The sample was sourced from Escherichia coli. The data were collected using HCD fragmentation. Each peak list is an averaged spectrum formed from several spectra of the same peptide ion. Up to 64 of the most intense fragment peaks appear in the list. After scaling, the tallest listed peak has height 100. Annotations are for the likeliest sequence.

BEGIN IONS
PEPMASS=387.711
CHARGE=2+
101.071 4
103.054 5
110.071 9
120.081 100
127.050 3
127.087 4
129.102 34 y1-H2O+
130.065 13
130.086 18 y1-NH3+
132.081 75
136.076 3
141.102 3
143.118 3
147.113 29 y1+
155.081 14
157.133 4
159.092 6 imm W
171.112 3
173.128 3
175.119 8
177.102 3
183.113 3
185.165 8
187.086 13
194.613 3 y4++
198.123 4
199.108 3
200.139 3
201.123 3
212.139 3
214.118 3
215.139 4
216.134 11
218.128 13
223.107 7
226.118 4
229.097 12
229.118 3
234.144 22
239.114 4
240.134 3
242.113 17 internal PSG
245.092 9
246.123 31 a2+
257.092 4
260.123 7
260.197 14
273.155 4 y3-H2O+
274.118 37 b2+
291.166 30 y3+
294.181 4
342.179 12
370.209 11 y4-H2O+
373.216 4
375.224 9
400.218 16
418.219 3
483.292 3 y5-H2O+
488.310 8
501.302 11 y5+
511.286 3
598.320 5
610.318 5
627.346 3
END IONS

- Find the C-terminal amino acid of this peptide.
  Lysine, K.

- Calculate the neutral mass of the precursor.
  Taking the proton mass 1.00728 off the m/z and then multiplying by 2 gives 773.407 Da.

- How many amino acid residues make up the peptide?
  Peptide length = 7 residues.

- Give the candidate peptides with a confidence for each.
  SWIPSGK - confident